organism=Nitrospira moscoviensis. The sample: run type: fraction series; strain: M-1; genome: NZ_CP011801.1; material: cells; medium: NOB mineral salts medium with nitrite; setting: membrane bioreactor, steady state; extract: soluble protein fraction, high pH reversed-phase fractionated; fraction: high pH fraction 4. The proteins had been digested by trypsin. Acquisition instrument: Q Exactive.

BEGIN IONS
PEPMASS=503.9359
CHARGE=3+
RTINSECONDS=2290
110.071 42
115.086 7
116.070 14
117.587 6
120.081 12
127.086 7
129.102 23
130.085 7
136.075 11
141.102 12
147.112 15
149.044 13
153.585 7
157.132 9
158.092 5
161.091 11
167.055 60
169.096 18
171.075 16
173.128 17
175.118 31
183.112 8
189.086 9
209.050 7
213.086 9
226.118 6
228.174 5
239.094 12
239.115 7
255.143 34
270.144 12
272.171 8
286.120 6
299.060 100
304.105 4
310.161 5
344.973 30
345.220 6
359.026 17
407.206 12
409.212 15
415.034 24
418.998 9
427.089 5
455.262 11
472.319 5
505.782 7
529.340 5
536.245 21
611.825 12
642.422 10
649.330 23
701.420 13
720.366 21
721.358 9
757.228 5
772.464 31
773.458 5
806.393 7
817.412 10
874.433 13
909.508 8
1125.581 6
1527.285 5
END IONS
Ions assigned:
y1: 175.118
y4: 472.319
y6: 701.420
y7: 772.464
y8: 909.508
y8(2+): 455.262
y9(2+): 505.782
y10: 1125.581
y11(2+): 611.825
b2: 189.086
y1-17: 158.092
b2-18: 171.075
b3-18: 270.144
a2: 161.091
H immonium: 110.071
Peptide candidates:
  STVPDTHAQTLLAR (99%)
Modified residues: none; Chemical formula: C64H108N20O22; Precursor error: -5.8 ppm; Explained intensity: 24%; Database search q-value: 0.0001; Species: Nitrospira moscoviensis; Measured neutral mass: 1508.786 Da; Stretches of unproven order: S1-T2, Q9-T10, L11-A13
Probably mixed in: MGPALETMR (2+), giving b3 286.120, y4 536.245, y5 649.330, y6 720.366, y7 817.412, y8 874.433